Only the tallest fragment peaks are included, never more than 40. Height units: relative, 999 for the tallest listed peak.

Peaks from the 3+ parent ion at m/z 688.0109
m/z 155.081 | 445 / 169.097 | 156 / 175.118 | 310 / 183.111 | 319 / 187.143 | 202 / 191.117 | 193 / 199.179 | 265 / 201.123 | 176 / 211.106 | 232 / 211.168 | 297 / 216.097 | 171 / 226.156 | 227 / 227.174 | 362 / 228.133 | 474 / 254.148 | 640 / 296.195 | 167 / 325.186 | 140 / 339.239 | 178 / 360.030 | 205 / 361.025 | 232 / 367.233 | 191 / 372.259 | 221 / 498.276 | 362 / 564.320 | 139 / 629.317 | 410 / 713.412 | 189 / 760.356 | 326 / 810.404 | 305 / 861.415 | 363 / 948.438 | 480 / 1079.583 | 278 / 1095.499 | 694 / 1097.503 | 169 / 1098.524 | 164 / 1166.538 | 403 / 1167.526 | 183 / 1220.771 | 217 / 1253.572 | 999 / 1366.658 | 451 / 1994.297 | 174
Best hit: LNNTPGVISAFSTMMSVHR - 99%
Modified residues: none | Backbone bonds with an ion: 11 of 18 | Observed mass: 2061.011 Da | Order taken from the database: L1-N2, N3-T4, P5-V7, S12-T13, S16-H18
Ions assigned:
175.118 → y1+
498.276 → y4+
629.317 → y5+
760.356 → y6+
948.438 → y8+
1095.499 → y9+
1166.538 → y10+
1253.572 → y11+
1366.658 → y12+
810.404 → y15++
228.133 → b2+
211.106 → b2-NH3+
155.081 → internal PG
183.111 → internal IS-H2O
201.123 → internal IS
216.097 → internal NT
254.148 → internal PGV
367.233 → internal PGVI

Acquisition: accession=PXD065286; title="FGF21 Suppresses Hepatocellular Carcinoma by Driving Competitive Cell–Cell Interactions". The sample was obtained from Canis lupus familiaris. The sample: strain: MDCK; material: cells; genotype: FLAG-tagged ASK1 stable expression with tetracycline-inducible Scrib shRNA; extract: biotin switch, anti-FLAG immunoprecipitation of ASK1, trypsin digest. The digesting enzyme was trypsin. Acquired on Q Exactive.